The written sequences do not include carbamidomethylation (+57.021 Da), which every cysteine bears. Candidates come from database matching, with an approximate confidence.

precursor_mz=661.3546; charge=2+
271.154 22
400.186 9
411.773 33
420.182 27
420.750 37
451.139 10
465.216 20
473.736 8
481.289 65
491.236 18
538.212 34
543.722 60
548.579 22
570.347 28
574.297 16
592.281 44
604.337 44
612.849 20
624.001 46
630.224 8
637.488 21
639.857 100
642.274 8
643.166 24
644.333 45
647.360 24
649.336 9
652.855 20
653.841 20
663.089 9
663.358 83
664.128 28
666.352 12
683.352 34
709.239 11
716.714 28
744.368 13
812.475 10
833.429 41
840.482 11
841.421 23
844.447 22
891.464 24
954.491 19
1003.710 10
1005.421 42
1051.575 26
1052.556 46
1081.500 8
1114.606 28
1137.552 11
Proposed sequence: [Carbamyl]-ARPIPYVYGSR (confidence 0.80)
Peak labels: {"b2": 271.154, "y4-NH3": 465.216, "b4": 481.289, "b10^2": 574.297, "y10^2": 604.337, "y6": 744.368, "a7": 812.475, "b7": 840.482, "y7": 841.421, "y8": 954.491, "y9": 1051.575}

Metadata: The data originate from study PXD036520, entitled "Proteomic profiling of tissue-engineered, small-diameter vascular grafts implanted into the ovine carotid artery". organism=Ovis aries. For digestion, trypsin was used. Source instrument: timsTOF Pro.